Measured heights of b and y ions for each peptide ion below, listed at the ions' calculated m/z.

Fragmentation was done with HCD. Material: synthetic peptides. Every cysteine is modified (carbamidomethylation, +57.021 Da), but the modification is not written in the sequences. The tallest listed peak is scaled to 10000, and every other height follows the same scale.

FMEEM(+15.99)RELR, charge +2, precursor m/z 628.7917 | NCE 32
175.119 ... 4646 = y1+
279.116 ... 1760 = b2+
288.203 ... 10000 = y2+
360.695 ... 1508 = y5++
408.159 ... 631 = b3+
417.246 ... 553 = y3+
425.216 ... 941 = y6++
840.338 ... 316 = b6+
969.380 ... 1576 = b7+
1082.464 ... 669 = b8+

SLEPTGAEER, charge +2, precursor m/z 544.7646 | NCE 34
175.119 ... 1332 = y1+
201.123 ... 5210 = b2+
304.162 ... 851 = y2+
330.166 ... 977 = b3+
331.659 ... 552 = y6++
380.185 ... 4365 = y7++
433.204 ... 1151 = y3+
504.241 ... 692 = y4+
561.263 ... 2468 = y5+
662.310 ... 2474 = y6+
759.363 ... 10000 = y7+
888.406 ... 2184 = y8+

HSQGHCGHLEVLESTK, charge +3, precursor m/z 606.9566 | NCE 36
147.113 ... 10000 = y1+
225.098 ... 4004 = b2+
248.160 ... 2837 = y2+
335.193 ... 3606 = y3+
410.178 ... 836 = b4+
451.178 ... 3743 = b8++
464.235 ... 1127 = y4+
507.720 ... 1130 = b9++
547.237 ... 880 = b5+
572.241 ... 8105 = b10++
577.319 ... 1411 = y5+
621.775 ... 4219 = b11++
678.317 ... 1050 = b12++
764.289 ... 1159 = b7+
805.430 ... 2856 = y7+
841.402 ... 836 = y15++
901.348 ... 1016 = b8+
918.514 ... 1160 = y8+

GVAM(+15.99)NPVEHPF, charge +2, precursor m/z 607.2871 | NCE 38
157.097 ... 4333 = b2+
166.086 ... 245 = y1+
228.134 ... 4956 = b3+
263.139 ... 10000 = y2+
363.184 ... 909 = y6++
375.170 ... 975 = b4+
400.198 ... 2815 = y3+
420.206 ... 37 = y7++
489.213 ... 123 = b5+
493.724 ... 107 = y8++
529.241 ... 1283 = y4+
529.242 ... 1283 = y9++
628.309 ... 534 = y5+
725.362 ... 3728 = y6+
839.405 ... 1255 = y7+
951.435 ... 71 = b9+
986.440 ... 202 = y8+
1057.477 ... 213 = y9+

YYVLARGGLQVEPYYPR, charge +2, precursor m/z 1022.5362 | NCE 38
175.119 ... 1593 = y1+
272.172 ... 3201 = y2+
327.134 ... 7793 = b2+
426.202 ... 3298 = b3+
435.235 ... 789 = y3+
539.286 ... 543 = b4+
561.309 ... 977 = b10++
675.364 ... 254 = b12++
695.351 ... 10000 = y5+
717.878 ... 305 = y12++
753.397 ... 641 = y13++
766.425 ... 1092 = b6+
824.394 ... 644 = y6+
923.462 ... 775 = y7+
941.005 ... 232 = y16++
993.552 ... 801 = b9+
1051.521 ... 796 = y8+
1121.610 ... 1209 = b10+
1164.605 ... 279 = y9+
1220.679 ... 811 = b11+
1221.626 ... 1107 = y10+
1278.648 ... 3452 = y11+
1349.721 ... 4697 = b12+
1772.901 ... 197 = b15+

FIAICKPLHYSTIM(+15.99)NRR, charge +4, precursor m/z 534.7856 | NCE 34
175.119 ... 2827 = y1+
261.160 ... 3203 = b2+
332.197 ... 497 = b3+
398.533 ... 399 = y9+++
447.235 ... 412 = y7++
511.277 ... 1053 = y12+++
528.766 ... 901 = y8++
564.620 ... 2744 = y13+++
564.626 ... 2744 = b14+++
597.296 ... 1028 = y9++
602.315 ... 1031 = y14+++
625.994 ... 3547 = y15+++
653.838 ... 363 = y10++
702.364 ... 10000 = y11++
766.412 ... 2089 = y12++
806.430 ... 812 = y6+
846.427 ... 3215 = y13++
846.436 ... 3215 = b14++
902.969 ... 446 = y14++

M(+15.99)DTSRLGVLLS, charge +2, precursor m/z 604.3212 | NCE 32
106.050 ... 438 = y1+
219.134 ... 2544 = y2+
263.070 ... 1017 = b2+
304.129 ... 74 = b5++
332.218 ... 106 = y3+
360.671 ... 119 = b6++
364.117 ... 198 = b3+
389.182 ... 1676 = b7++
438.716 ... 3455 = b8++
495.258 ... 1366 = b9++
551.800 ... 97 = b10++
607.250 ... 461 = b5+
720.334 ... 376 = b6+
757.493 ... 196 = y7+
777.356 ... 2615 = b7+
844.525 ... 625 = y8+
876.424 ... 10000 = b8+
945.573 ... 966 = y9+
989.508 ... 9297 = b9+
1060.600 ... 434 = y10+
1102.593 ... 322 = b10+